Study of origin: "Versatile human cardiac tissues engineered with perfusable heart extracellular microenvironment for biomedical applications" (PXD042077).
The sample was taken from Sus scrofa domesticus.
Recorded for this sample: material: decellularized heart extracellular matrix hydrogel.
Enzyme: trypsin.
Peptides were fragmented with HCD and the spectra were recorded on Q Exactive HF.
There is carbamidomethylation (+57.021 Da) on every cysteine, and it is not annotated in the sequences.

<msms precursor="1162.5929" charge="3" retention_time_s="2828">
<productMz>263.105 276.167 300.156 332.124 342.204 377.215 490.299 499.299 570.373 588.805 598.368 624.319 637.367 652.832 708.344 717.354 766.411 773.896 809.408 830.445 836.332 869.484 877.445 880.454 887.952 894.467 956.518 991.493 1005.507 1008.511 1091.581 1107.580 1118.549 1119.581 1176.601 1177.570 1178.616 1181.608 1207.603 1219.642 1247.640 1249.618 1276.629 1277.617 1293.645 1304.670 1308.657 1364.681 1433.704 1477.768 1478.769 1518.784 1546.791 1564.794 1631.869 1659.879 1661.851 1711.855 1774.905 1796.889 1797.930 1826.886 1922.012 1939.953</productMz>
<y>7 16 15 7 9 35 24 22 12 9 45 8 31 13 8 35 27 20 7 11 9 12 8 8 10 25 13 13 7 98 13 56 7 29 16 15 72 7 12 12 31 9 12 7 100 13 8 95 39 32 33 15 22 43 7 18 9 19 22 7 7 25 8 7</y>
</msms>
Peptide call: LGATRVPSSSYGAGELLDFSLADAVNQEFLTTR
Confidence in the match: 0.99
Mods: none
Chemical formula: C153H241N41O52
Intensity explained: 90%
Bond coverage: 25 of 32
Neutral mass: 3484.757 Da
Annotated peaks: 1293.645 is y11 | 1008.511 is y8 | 1364.681 is y12 | 1178.616 is y10 | 1107.580 is y9 | 598.368 is b6 | 1564.794 is y14 | 1433.704 is b15 | 377.215 is y3 | 717.354 is b15^2 | 1478.769 is y13 isotope | 1477.768 is y13 | 637.367 is y5 | 1247.640 is b13 | 1119.581 is b11 | 766.411 is y6 | 1826.886 is y16 | 894.467 is y7 | 490.299 is y4 | 1774.905 is b18 | 1546.791 is b16 | 499.299 is b5 | 773.896 is b16^2 | 1711.855 is y15 | 1659.879 is b17 | 276.167 is y2 | 1176.601 is b12 | 1518.784 is a16 | 300.156 is int. GEL | 956.518 is b10 | 1091.581 is a11 | 991.493 is y8-NH3 | 652.832 is b14^2 | 1304.670 is b14 | 570.373 is a6 | 1276.629 is y11-NH3 | 869.484 is b9 | 1219.642 is a13 | 830.445 is b17^2 | 887.952 is b18^2 | 342.204 is int. LLD | 588.805 is b12^2 | 708.344 is b15-H2O^2 | 877.445 is y7-NH3 | 624.319 is b13^2 | 263.105 is int. DF | 1631.869 is a17